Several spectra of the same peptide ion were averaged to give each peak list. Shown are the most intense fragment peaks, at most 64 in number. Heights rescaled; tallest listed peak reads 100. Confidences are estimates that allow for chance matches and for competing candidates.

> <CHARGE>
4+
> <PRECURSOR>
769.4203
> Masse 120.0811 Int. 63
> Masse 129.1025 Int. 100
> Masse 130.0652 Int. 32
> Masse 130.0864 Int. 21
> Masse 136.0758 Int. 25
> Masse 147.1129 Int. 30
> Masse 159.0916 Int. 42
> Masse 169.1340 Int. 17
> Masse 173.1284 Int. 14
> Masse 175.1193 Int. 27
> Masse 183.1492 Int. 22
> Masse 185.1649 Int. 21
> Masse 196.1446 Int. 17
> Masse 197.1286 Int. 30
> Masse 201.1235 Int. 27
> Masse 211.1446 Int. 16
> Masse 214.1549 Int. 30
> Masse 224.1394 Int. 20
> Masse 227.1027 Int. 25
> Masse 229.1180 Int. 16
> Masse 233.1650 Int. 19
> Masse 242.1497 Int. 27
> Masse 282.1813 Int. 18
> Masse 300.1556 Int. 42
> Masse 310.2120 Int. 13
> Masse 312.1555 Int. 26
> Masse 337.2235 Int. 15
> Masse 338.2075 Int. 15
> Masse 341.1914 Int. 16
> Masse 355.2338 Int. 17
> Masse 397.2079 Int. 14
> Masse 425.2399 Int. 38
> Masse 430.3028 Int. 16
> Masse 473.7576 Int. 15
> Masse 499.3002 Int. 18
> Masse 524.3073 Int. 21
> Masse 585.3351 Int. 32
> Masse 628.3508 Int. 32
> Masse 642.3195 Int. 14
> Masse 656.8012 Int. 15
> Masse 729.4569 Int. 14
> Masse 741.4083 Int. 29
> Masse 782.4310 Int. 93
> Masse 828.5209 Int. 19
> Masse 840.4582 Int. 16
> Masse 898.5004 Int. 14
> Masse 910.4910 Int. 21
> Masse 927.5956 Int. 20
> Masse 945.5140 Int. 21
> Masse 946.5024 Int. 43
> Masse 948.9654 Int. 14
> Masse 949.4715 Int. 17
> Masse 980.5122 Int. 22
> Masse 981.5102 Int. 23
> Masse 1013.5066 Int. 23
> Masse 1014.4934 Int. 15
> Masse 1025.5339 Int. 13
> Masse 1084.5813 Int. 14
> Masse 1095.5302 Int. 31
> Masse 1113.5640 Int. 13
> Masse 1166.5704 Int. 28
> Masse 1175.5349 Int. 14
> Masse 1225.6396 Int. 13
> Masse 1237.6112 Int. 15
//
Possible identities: {"QLIVPLADSLKPGTYTVDWHVVSVDGHK": "probable"}
Molecular formula: C141H220N36O41
Intensity explained: 33%
Fragment ions: y1 (147.1129); y3 (341.1914); y6 (642.3195); y8 (840.4582); y17^2 (948.9654); b2 (242.1497); b3 (355.2338); y1-H2O (129.1025); y1-NH3 (130.0864); b2-H2O (224.1394); b3-H2O (337.2235); b3-NH3 (338.2075); a2 (214.1549); precursor^3 (1025.5339); int. PLA (282.1813); int. LAD (300.1556); int. IVP (310.2120); int. PLAD (397.2079); Imm-Y (136.0758); Imm-W (159.0916); y17^2 isotope (949.4715)

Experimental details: Material from Escherichia coli was analysed. Fragmentation technique: HCD.